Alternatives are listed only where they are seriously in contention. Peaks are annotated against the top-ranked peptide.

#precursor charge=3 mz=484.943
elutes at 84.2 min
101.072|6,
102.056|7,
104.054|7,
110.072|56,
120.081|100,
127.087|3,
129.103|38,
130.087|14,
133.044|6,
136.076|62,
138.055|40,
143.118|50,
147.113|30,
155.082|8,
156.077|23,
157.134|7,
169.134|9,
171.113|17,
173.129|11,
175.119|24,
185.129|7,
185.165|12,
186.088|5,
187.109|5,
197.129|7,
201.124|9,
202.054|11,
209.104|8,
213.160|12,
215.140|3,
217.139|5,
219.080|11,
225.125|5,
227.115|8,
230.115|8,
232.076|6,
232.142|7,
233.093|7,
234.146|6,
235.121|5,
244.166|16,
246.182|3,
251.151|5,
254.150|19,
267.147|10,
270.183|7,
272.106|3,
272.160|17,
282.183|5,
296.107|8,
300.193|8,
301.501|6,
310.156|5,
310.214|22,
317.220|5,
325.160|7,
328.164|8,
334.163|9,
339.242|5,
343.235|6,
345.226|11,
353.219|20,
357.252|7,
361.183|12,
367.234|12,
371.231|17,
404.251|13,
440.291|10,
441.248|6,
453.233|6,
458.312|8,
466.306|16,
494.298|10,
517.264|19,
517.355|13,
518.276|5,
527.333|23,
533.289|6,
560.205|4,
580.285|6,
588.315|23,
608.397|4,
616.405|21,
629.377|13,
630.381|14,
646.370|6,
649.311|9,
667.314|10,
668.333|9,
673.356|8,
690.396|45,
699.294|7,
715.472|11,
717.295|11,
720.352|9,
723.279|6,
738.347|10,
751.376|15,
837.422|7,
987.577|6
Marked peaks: y(1) = 147.113; y(2) = 246.182; y(3) = 317.220; y(4) = 404.251; y(6) = 616.405; y(7) = 715.472; y(10) = 987.577; y(10)^2 = 494.298; b(2) = 201.124; b(5) = 580.285; b(6) = 667.314; b(6)^2 = 334.163; b(7) = 738.347; b(8) = 837.422; y(1)-H2O = 129.103; y(1)-NH3 = 130.087; y(3)-NH3 = 300.193; b(6)-H2O = 649.311; b(6)-H2O^2 = 325.160; b(7)-H2O = 720.352; a(2) = 173.129; int(LSA-H2O) = 254.150; int(AVV) = 270.183; int(LSA) = 272.160; int(VLSA) = 371.231; imm H = 110.072
ID: LSH[+57.0215]ANSAVVLSAVK
Chance of being right: 50%
Lower-ranked matches: [+57.0215]-LSHANSAVVLSAVK (25%)
Localization is not certain.
Precursor neutral mass: 1451.807 Da

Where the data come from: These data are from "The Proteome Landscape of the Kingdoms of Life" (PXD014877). A survey of the proteomes of about 100 taxonomically diverse organisms from all kingdoms of life (bacteria, archaea, protists, fungi, plants, animals), measured with one standardized workflow using a microstructured chromatography column. Eukaryotic digests were split into 8 high-pH reversed-phase fractions, while prokaryotes were measured as single runs. The data are used to compare proteome composition across species and to train peptide property prediction. The peptides result from digestion with trypsin. These are HCD spectra acquired on Q Exactive.